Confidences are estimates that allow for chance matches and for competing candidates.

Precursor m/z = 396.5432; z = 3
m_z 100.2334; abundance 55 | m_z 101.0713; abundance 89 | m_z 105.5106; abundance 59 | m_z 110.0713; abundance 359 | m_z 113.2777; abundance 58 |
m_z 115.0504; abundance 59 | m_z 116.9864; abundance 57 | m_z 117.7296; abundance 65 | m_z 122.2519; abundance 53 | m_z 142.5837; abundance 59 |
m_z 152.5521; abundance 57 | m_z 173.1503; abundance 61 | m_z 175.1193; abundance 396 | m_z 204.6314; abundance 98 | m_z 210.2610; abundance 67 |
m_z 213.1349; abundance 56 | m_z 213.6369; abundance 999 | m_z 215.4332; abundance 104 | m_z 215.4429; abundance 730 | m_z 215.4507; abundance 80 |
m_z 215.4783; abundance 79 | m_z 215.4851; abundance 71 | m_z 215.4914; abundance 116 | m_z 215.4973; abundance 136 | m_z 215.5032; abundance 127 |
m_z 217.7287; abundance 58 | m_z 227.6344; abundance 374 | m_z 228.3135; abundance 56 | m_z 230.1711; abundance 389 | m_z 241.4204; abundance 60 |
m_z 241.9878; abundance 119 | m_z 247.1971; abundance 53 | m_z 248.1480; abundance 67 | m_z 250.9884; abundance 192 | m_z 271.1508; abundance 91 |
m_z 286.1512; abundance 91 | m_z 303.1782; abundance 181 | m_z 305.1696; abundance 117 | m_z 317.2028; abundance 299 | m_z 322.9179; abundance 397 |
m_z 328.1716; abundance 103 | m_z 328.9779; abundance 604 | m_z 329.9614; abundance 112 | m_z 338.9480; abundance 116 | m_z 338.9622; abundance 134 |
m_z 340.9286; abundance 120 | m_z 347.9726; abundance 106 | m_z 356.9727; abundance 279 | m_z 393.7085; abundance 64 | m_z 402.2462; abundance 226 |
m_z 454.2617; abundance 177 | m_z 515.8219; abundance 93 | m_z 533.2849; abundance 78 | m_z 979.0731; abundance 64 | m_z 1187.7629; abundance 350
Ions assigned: {"y1+": 175.1193, "y2+": 303.1782, "y3+": 402.2462, "y4+": 533.2849, "b1+": 317.2028, "b2+": 454.2617, "b2++": 227.6344, "b3++": 271.1508, "b4++": 328.1716, "y2-NH3+": 286.1512, "Q immonium": 101.0713, "H immonium": 110.0713, "cleaved tag": 230.1711}
Proposed sequence: (tmt)-SHSNMVQR (confidence 99%)
PTMs: a TMT 6/10/11-plex tag on the N-terminus; Monoisotopic mass: 1186.6080 Da; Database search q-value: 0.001; Precursor neutral mass: 1186.608 Da

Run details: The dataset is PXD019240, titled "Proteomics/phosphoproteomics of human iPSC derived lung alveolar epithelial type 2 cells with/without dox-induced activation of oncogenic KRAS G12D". Species: Homo sapiens. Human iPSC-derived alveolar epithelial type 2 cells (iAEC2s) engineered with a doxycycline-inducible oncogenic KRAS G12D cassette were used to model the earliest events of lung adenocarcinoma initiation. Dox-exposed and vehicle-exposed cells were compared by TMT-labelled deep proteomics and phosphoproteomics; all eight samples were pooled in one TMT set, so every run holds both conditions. Sample details: strain: iPSC line with NKX2-1 GFP and SFTPC tdTomato reporters; material: iPSC-derived alveolar epithelial type 2 cells; genotype: doxycycline-inducible KRAS G12D in AAVS1; extract: whole proteome; tmt mix: doxycycline vs vehicle. The proteins were cleaved with trypsin. Analysis was carried out on Q Exactive HF-X. Multiply charged fragments may be listed at their singly charged m/z, since the data were charge-deconvoluted.